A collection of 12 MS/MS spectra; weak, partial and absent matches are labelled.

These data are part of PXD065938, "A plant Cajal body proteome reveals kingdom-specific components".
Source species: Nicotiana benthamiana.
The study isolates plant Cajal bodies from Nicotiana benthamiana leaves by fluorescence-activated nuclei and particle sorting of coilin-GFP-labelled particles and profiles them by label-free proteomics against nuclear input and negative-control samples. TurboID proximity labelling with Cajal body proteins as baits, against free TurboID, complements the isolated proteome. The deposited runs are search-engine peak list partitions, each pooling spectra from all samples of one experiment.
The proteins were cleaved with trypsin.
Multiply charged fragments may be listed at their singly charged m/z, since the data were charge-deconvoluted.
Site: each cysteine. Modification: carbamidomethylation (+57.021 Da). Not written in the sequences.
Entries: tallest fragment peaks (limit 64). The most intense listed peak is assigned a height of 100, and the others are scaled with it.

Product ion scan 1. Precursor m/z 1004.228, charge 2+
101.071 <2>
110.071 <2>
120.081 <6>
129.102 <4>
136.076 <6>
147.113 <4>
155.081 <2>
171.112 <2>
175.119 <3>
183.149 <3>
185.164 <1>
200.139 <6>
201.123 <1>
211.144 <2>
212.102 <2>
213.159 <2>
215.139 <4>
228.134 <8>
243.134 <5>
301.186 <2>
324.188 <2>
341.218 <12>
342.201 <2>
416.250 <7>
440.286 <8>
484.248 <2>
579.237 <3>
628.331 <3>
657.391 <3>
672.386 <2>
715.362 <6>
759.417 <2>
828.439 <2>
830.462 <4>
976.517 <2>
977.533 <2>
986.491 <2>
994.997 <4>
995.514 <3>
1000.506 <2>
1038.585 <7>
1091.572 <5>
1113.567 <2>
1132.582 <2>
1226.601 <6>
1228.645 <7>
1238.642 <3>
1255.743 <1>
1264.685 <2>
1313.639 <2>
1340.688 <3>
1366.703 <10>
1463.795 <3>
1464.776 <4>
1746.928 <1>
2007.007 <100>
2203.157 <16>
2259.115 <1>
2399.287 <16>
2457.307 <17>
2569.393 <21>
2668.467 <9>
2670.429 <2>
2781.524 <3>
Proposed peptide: not identified

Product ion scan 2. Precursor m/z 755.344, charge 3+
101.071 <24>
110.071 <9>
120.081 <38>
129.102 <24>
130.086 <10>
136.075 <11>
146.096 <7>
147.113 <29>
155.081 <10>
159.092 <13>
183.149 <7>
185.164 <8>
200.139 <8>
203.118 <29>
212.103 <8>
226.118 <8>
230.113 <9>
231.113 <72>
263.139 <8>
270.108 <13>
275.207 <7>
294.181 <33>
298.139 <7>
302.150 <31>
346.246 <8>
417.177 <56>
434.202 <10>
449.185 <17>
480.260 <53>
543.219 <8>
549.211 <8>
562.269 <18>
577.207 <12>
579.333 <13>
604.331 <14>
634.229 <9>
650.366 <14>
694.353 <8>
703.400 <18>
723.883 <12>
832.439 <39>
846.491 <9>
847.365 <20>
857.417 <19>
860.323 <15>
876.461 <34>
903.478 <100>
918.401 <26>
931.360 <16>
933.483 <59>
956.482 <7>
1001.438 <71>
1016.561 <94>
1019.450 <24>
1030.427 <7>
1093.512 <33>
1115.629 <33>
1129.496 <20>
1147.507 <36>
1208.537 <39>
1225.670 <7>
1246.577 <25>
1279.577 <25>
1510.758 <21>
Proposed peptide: no confident match

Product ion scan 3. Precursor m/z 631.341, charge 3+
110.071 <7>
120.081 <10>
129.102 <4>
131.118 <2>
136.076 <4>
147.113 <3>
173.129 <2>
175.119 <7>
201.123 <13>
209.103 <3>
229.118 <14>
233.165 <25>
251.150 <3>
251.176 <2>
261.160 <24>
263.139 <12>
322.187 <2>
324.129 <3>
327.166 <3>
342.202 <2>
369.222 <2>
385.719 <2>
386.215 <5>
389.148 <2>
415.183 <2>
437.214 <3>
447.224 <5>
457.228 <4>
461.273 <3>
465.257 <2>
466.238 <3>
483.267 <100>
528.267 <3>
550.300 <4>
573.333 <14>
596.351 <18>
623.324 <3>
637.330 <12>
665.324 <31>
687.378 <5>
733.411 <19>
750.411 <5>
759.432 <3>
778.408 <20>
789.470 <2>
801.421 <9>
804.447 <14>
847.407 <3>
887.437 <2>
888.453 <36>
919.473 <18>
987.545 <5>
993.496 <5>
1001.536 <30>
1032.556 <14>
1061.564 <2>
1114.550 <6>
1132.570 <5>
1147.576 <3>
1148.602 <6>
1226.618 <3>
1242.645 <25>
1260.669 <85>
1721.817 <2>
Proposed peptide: no confident match

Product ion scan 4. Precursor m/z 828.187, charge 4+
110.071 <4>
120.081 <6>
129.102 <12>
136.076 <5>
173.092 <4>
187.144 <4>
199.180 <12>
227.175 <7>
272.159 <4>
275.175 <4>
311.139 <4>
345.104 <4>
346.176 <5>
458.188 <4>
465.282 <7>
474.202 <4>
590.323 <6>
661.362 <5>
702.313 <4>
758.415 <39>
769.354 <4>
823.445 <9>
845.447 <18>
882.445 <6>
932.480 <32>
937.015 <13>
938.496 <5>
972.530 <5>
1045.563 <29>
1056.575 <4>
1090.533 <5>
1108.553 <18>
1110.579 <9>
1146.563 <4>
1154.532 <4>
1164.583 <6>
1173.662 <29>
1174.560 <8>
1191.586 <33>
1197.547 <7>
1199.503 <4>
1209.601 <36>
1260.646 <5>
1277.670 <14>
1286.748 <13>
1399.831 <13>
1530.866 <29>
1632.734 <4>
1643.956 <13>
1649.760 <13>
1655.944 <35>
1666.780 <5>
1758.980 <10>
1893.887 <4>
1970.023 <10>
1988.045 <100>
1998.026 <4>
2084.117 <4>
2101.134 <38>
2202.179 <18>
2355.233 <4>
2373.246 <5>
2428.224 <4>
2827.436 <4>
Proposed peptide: IITHPNFNGNTLDNDIMLIKLSSPATLNSR (0.99)
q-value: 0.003
From protein: Trypsin (P00761)
Interpreted peaks:
y18 1988.05
y7 758.42
y19 2101.13
b11 1209.60
b11-H2O 1191.59
y9 932.48
y11 1173.66
y10 1045.56
y14 1530.87
y8 845.45
y20 2202.18
b10 1108.55
b15-NH3 1649.76
y12 1286.75
y17^2 937.02
y13 1399.83
y15 1643.96
a2 199.18
y18-H2O 1970.02
y16 1758.98
b7 823.45
b2 227.18
b4 465.28
y5 590.32
immonium F 120.08
b10-H2O 1090.53
b15 1666.78
y6 661.36
y22 2373.25
internal LDND 458.19
b17-NH3 1893.89
internal DND 345.10
y26-H2O 2827.44
internal AT 173.09
immonium H 110.07
y19-NH3 2084.12
internal NDIM 474.20
y22-H2O 2355.23

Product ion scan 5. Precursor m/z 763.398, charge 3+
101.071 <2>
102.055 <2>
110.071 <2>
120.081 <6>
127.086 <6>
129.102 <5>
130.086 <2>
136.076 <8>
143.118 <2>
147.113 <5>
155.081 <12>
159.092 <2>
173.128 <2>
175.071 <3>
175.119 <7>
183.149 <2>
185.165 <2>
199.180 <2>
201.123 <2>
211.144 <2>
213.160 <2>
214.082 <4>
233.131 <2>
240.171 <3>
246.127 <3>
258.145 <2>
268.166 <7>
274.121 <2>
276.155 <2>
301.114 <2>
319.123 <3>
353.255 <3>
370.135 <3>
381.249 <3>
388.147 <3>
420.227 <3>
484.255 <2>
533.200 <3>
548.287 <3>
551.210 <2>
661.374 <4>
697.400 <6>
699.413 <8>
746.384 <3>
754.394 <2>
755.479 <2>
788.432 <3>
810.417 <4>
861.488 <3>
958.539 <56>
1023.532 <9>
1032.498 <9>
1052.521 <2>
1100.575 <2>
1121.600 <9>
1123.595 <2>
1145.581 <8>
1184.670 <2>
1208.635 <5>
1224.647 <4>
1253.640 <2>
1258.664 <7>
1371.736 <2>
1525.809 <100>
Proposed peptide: no reliable match

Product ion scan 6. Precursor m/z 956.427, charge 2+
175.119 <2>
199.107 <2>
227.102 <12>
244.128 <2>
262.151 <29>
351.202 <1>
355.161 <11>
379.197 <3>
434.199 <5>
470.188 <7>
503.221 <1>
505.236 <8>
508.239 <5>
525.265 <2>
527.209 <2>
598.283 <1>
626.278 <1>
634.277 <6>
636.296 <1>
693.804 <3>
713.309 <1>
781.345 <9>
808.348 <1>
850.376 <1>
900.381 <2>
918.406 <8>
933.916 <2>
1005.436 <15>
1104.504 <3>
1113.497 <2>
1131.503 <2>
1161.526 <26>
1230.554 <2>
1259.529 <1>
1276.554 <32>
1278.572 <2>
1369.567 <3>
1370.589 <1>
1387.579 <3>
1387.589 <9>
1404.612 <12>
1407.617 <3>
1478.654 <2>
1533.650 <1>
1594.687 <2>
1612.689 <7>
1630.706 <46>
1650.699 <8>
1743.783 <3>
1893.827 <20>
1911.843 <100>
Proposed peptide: not identified

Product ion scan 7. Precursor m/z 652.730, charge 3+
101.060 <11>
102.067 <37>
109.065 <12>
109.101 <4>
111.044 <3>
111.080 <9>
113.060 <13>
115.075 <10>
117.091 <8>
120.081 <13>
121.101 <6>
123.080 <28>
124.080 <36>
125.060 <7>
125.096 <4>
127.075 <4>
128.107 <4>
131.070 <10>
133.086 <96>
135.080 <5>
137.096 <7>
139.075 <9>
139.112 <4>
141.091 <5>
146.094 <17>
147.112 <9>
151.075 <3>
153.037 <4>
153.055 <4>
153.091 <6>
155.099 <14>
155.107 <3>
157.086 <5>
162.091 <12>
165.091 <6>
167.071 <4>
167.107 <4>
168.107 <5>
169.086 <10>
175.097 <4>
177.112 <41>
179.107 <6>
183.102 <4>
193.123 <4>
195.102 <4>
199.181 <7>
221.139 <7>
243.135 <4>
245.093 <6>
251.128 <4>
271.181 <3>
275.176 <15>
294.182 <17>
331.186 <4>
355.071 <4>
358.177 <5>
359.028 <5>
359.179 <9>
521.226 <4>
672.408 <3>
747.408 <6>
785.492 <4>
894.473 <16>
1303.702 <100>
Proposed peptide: no confident match

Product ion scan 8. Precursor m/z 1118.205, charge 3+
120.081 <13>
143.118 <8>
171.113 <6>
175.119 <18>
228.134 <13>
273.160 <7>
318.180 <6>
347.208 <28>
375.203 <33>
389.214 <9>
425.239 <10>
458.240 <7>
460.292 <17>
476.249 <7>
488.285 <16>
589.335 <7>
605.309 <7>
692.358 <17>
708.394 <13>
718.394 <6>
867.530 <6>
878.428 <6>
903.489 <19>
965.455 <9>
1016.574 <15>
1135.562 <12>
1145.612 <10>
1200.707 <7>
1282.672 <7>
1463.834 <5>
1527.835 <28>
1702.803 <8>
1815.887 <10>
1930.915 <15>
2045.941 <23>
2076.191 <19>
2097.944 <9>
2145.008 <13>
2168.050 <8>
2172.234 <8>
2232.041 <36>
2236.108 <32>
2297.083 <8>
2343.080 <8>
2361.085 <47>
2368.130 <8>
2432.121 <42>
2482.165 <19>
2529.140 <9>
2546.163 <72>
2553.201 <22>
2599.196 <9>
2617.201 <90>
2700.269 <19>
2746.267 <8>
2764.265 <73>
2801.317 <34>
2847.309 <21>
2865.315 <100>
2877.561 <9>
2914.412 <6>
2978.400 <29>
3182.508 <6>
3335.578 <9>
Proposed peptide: GIGFITFANAESVDDLM(+15.99)GDTHELGGSTIVVDR (0.98)
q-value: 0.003
Interpreted peaks:
b28 2865.32
y25 2617.20
y26 2764.27
y24 2546.16
y22 2361.09
y23 2432.12
y21 2232.04
y27-CH4SO 2801.32
b4 375.20
y28 2978.40
a4 347.21
y19 2045.94
y25-CH4SO 2553.20
b28-H2O 2847.31
y9 903.49
y26-CH4SO 2700.27
y24-CH4SO 2482.17
y1 175.12
a5 460.29
y13^2 692.36
b5 488.29
y18 1930.92
y10 1016.57
b3 228.13
y20 2145.01
immonium F 120.08
y17 1815.89
y11 1145.61
y24-NH3 2529.14
y3 389.21
y25-H2O 2599.20
y16 1702.80
y22-H2O 2343.08
y22-CH4SO 2297.08
y21-CH4SO 2168.05
a2 143.12
y23-CH4SO 2368.13
y26-H2O 2746.27
y12 1282.67
b6 589.34
internal IGF 318.18
y28-CH4SO 2914.41
b2 171.11
y30 3182.51
b7-H2O 718.39

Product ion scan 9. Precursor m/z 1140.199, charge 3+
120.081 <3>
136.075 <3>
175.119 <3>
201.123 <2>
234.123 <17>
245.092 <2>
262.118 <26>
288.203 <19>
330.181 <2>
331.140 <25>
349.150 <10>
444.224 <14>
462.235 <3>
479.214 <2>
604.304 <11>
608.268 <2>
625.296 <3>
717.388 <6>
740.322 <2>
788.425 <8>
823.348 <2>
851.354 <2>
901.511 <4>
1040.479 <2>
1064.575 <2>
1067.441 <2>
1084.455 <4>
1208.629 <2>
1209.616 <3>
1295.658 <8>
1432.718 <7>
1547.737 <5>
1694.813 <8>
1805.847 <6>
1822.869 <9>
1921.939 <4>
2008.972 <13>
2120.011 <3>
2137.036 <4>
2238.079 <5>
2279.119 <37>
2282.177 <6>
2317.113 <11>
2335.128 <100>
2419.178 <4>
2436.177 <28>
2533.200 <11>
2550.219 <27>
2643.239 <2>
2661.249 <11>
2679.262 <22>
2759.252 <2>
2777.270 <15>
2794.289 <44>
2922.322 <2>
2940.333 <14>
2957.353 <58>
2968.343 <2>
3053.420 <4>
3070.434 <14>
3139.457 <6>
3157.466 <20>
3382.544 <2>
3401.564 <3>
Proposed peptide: NFSLYDENTPTQSVQFDHSGSYLALGGSDIR (0.99)
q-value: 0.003
Interpreted peaks:
y22 2335.13
y27 2957.35
y26 2794.29
y23 2436.18
y24 2550.22
b2 262.12
b3-H2O 331.14
y25 2679.26
y29 3157.47
y2 288.20
a2 234.12
y26-NH3 2777.27
y27-NH3 2940.33
b4-H2O 444.22
y28 3070.43
y19 2008.97
y24-NH3 2533.20
y22-H2O 2317.11
y25-H2O 2661.25
y6 604.30
b3 349.15
y17 1822.87
y13 1295.66
y8 788.43
y16 1694.81
y14 1432.72
y17-NH3 1805.85
y7 717.39
y29-H2O 3139.46
y21 2238.08
y15 1547.74
b9 1084.46
y28-NH3 3053.42
y18 1921.94
y9 901.51
y20 2137.04
b4 462.24
y1 175.12
immonium F 120.08
immonium Y 136.08
y20-NH3 2120.01
b5 625.30
y12 1208.63
y10 1064.58
b6 740.32
internal SLYD 479.21
b9-NH3 1067.44
b2-NH3 245.09
b5-NH3 608.27
internal SL 201.12
b7-H2O 851.35

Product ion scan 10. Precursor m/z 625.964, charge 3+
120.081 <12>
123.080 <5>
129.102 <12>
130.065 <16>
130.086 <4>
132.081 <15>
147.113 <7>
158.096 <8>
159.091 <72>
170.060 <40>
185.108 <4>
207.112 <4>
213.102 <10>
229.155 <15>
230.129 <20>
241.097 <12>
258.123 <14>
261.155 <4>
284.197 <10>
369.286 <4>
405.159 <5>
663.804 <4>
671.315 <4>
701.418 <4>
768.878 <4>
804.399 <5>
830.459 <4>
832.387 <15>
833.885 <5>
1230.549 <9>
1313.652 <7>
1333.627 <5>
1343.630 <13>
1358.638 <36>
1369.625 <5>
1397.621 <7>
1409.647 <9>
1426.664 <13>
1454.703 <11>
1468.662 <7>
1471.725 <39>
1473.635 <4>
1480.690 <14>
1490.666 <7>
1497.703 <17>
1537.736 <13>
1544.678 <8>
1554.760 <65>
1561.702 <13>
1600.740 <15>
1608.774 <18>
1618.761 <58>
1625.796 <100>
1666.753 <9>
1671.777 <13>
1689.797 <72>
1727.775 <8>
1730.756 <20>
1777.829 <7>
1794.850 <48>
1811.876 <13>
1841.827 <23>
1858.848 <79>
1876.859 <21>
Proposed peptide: unassigned

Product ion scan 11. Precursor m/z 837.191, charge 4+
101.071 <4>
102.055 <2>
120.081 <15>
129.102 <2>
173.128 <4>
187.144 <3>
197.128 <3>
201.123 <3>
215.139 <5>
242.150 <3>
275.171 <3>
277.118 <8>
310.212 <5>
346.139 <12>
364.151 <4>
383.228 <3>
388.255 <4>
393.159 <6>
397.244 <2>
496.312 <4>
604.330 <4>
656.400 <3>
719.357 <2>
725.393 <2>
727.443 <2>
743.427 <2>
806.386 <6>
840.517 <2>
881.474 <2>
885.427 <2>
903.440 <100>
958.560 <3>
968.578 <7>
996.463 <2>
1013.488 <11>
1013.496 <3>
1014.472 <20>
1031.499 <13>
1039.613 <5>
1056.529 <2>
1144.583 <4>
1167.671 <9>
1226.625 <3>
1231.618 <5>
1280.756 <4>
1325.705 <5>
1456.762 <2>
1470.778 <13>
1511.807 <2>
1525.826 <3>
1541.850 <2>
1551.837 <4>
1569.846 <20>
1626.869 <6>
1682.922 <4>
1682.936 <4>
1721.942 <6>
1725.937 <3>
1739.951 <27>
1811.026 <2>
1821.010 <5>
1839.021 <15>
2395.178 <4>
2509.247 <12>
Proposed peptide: ITLSVTQSKPQTGEVIGVFESIQPSDTDLGAK (0.99)
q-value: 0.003
Interpreted peaks:
y9 903.44
b17 1739.95
b15 1569.85
y10-NH3 1014.47
immonium F 120.08
b18 1839.02
y10 1031.50
b14 1470.78
internal FES-H2O 346.14
y10-H2O 1013.49
internal FE 277.12
y8 806.39
b17-H2O 1721.94
b2 215.14
y12 1231.62
b3-H2O 310.21
b18-H2O 1821.01
y4 388.26
b15-H2O 1551.84
y11 1144.58
b5-H2O 496.31
b16 1682.94
immonium Q 101.07
internal FES 364.15
y6 604.33
b9 958.56
b2-H2O 197.13
y2-NH3 201.12
a2 187.14
internal IQ 242.15
y3 275.17
y9-H2O 885.43
a15 1541.85
y1-H2O 129.10
b7 743.43
immonium E 102.06
y7 719.36
b4-H2O 397.24
a18 1811.03

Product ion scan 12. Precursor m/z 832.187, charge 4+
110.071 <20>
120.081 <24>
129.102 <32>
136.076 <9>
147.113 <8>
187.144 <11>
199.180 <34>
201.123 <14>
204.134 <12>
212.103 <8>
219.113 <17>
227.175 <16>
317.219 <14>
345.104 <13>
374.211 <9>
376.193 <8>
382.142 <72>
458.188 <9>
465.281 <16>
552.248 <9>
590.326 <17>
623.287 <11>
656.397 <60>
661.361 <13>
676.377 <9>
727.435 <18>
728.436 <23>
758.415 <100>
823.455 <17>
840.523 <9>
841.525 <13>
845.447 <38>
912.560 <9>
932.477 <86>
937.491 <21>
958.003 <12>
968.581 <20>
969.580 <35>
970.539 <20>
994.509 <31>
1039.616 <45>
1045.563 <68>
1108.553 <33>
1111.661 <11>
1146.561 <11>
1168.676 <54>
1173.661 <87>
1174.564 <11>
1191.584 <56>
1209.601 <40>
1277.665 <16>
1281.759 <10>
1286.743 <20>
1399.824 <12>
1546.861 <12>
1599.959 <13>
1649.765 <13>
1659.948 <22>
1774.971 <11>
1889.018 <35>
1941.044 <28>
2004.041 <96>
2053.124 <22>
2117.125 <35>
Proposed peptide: IITHPNFNGNTLDNDIM(+15.99)LIKLSSPATLNSR (0.99)
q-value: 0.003
From protein: Trypsin (P00761)
Interpreted peaks:
y7 758.42
y18 2004.04
y11 1173.66
y9 932.48
y10 1045.56
b11-H2O 1191.58
b11 1209.60
y8 845.45
y19 2117.13
y17 1889.02
a2 199.18
b10 1108.55
b9 994.51
immonium F 120.08
y15 1659.95
y19-CH4SO 2053.12
b8 937.49
y12 1286.74
immonium H 110.07
y5 590.33
b4 465.28
b2 227.18
internal LS 201.12
y6 661.36
b15-NH3 1649.77
internal DND 345.10
y13 1399.82
y14 1546.86
y16 1774.97
b6 676.38
internal IM(+15.99)L 374.21
internal LDND 458.19
y3 376.19
internal PN 212.10